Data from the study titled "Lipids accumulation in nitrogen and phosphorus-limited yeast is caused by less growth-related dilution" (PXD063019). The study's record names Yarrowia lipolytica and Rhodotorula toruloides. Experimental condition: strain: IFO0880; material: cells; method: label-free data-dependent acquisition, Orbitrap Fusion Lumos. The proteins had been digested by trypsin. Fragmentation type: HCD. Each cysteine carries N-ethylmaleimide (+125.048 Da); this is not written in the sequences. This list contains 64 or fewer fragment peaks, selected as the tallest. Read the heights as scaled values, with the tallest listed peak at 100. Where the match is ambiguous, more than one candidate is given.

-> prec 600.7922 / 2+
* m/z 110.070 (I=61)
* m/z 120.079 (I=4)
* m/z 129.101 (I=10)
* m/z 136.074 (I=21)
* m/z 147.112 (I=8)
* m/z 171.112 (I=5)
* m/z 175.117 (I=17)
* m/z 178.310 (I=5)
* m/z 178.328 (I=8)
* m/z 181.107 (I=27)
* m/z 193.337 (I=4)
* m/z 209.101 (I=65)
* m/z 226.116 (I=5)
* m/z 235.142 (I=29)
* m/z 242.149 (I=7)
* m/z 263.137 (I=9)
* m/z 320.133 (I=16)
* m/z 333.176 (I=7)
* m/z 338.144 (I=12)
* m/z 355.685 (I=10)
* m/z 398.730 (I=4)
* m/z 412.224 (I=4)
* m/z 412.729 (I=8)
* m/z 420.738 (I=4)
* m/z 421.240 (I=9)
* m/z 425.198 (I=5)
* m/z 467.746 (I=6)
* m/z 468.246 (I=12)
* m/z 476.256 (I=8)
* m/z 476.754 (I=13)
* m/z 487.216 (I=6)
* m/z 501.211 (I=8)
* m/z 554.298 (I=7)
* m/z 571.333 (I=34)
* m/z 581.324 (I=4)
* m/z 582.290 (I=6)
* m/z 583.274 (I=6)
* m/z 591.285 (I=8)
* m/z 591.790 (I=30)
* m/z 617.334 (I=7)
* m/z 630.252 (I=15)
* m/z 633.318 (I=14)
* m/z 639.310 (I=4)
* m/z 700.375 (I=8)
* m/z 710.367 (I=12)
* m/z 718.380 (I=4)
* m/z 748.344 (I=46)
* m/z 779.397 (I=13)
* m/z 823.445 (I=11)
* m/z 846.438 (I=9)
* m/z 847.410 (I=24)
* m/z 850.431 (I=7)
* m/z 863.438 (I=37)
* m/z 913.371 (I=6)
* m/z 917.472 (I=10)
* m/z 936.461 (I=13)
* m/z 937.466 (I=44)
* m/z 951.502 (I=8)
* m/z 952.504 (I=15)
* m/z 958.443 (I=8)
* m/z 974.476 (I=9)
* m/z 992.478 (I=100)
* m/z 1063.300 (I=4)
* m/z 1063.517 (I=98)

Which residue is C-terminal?
Arginine (R).

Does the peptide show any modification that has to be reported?
No, none.

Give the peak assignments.
175.117 y1 +R; 571.333 y4 +PWI; 700.375 y5 +E; 863.438 y6 +Y; 992.478 y7 +E; 1063.517 y8 +A; 209.101 b2 +HA; 338.144 b3 +E; 501.211 b4 +Y; 630.252 b5 +E; 913.371 b7 +PW; 974.476 y7-H2O; 320.133 b3-H2O; 181.107 a2; 591.790 precursor-H2O²⁺; 110.070 immonium H; 136.074 immonium Y

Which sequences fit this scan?
HAEYEPWIR, probability 0.99

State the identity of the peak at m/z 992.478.
The ion y7 accounts for m/z 992.478: the last 7 residues (EYEPWIR), charge 1+.

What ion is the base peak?
The ion at m/z 992.478 is y7, corresponding to the last 7 residues (EYEPWIR), charge 1+.